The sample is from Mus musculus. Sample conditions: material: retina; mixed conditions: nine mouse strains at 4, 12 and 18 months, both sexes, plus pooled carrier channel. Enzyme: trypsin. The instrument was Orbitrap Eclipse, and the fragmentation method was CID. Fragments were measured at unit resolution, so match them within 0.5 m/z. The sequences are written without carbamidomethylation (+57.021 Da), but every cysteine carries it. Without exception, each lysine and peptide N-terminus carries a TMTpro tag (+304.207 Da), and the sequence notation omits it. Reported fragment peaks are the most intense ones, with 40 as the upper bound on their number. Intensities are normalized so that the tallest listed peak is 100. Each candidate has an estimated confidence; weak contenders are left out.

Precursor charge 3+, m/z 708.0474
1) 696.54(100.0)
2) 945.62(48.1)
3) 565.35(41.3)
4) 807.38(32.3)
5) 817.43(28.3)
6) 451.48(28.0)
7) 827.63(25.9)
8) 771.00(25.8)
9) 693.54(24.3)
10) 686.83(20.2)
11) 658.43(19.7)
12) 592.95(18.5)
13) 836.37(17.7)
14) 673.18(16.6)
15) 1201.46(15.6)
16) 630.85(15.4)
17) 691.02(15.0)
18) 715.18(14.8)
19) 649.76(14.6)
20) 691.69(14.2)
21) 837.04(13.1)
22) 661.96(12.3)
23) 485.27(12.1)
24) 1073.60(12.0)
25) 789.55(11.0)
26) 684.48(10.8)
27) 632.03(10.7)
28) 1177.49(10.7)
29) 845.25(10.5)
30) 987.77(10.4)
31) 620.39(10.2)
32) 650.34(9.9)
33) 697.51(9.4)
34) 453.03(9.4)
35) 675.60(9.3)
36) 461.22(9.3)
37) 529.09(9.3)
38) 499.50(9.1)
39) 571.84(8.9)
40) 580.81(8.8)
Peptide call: QQQQQQQNGGQNK, almost certain
Modifications: only the fixed ones
Chemical formula: C74[13C]14H146N26[15N]4O30
Bond coverage: 9 of 12
Protein: Homeobox protein OTX2 (Otx2, P80206)
Stretches of unproven order: Q1-Q4
What each peak is:
- 945.62: b5
- 565.35: y2
- 807.38: y5
- 817.43: b4
- 451.48: y1
- 827.63: b12-18(2+)
- 693.54: y3
- 686.83: b9(2+)
- 658.43: b8(2+)
- 836.37: b12(2+)
- 1201.46: b7
- 1073.60: b6
- 789.55: y5-18 or a4
- 1177.49: y8
- 461.22: y6(2+)